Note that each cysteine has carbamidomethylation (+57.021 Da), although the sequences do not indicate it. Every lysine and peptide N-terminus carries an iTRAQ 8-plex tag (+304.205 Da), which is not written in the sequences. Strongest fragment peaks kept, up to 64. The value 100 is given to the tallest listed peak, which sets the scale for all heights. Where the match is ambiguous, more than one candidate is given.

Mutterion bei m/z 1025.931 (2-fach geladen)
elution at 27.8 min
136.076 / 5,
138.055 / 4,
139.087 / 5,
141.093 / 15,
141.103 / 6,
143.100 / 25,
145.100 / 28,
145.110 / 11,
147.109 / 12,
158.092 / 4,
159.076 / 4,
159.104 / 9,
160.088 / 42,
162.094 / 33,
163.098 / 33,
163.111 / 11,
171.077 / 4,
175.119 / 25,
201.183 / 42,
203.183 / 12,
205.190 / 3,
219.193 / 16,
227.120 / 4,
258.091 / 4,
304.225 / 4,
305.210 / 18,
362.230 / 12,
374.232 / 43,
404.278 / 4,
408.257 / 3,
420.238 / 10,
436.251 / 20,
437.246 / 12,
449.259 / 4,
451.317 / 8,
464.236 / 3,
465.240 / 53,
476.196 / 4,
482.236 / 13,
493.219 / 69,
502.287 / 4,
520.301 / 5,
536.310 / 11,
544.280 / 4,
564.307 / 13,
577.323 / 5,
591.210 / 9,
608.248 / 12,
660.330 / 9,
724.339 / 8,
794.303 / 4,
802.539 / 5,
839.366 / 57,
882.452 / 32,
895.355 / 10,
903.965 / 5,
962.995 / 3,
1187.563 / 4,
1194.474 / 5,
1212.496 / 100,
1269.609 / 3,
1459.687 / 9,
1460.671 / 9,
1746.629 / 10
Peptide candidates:
- CVCDPGYTGEDCGTR [firm]
Share of listed intensity explained: 43% | Taxon: Homo sapiens | Measured neutral mass: 2049.847 Da | Order not shown by the fragments: P5-Y7, G9-E10, C12-T14
Annotation:
136.076,immonium Y
158.092,y1-NH3
159.076,internal TG
175.119,y1
305.210,intact tag
437.246,a1
465.240,b1
476.196,y4-NH3
493.219,y4
536.310,a2
564.307,b2
591.210,y5-NH3
608.248,y5
724.339,b3
794.303,y7
839.366,b4
895.355,y8
1194.474,y11-H2O
1212.496,y11

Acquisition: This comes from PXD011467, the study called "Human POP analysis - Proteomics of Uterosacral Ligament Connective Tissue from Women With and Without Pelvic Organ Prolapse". The sample under study is from Homo sapiens. Protein digestion was performed with trypsin. The measurements were made on Q Exactive.